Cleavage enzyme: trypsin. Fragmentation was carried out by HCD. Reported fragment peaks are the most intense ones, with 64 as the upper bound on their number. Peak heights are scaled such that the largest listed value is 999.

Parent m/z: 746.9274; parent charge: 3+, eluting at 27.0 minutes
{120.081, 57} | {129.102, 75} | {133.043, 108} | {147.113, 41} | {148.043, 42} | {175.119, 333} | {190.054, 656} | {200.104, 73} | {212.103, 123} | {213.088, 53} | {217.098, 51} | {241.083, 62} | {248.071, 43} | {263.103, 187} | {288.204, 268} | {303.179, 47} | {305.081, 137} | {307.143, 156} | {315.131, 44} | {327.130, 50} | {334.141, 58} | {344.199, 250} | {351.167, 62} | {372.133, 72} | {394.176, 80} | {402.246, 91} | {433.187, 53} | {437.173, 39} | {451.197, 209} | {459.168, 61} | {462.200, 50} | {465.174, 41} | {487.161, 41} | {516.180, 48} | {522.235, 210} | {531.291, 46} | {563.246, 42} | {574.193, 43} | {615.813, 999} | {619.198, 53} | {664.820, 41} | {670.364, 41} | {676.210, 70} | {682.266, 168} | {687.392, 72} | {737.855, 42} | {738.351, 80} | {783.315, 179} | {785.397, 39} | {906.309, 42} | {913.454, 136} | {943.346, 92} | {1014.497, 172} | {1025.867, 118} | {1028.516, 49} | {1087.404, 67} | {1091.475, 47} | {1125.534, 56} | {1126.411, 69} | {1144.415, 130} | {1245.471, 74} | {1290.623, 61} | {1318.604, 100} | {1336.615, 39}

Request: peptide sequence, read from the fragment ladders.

Neutral precursor mass: 2237.760 Da, from m/z 746.9274 at charge 3+.

y ladder, starting at 19.018 for water plus a proton, read from the C-terminus:
y1 147.113: +128.095 = K
y2 307.143: +160.030 = C(+57.02)
y3 394.176: +87.033 = S
y4 451.197: +57.021 = G
y5 522.235: +71.038 = A
y6 682.266: +160.031 = C(+57.02)
y7 783.315: +101.049 = T
y8 943.346: +160.031 = C(+57.02)
y10 1087.404: +144.058 = a gap, perhaps G + S
y11 1144.415: +57.011 = G
y12 1245.471: +101.056 = T
Last y ion to whole peptide (MH+): 993.30 = residues not identified by this step

From the N-terminus, the b series, with one proton (1.007) as its origin:
b1 190.054: +189.047 = M(+15.99) with the terminal +42.01
b2 305.081: +115.027 = D
b4 516.180: +211.099 = a gap, perhaps N + P
b5 676.210: +160.030 = C(+57.02)

b 676.210 plus y 1245.471 differs from the neutral mass plus two protons by 318.09 = residues not identified by this step

Together the steps give [+42.0106]-M[+15.9949]D{211.099}C[+57.0215]{318.09}TG{144.058}C[+57.0215]TC[+57.0215]AGSC[+57.0215]K, with each open stretch written as its mass.

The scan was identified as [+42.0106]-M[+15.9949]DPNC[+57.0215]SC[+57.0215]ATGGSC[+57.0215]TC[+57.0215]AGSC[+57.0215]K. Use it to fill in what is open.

- PN: calculated 211.096, observed 211.099
- SC[+57.0215]A: calculated 318.100, observed 318.09
- GS: calculated 144.053, observed 144.058
Its calculated mass is 2237.757 Da, and the precursor gives 2237.760.

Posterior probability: 99%
Fragment assignments: 129.102: y1-H2O, 133.043: imm(C(cam)), 147.113: y1, 190.054: b1, 217.098: y4-H2O++, 241.083: b2-CH4SO, 305.081: b2, 307.143: y2, 327.130: internal-DPN, 372.133: internal-PNC[+57.0215], 394.176: y3, 433.187: y4-H2O, 451.197: y4, 459.168: internal-PNC[+57.0215]S, 487.161: internal-DPNC[+57.0215], 516.180: b4, 522.235: y5, 619.198: internal-PNC[+57.0215]SC[+57.0215], 676.210: b5, 682.266: y6, 783.315: y7, 943.346: y8, 1087.404: y10, 1126.411: y11-H2O, 1144.415: y11, 1245.471: y12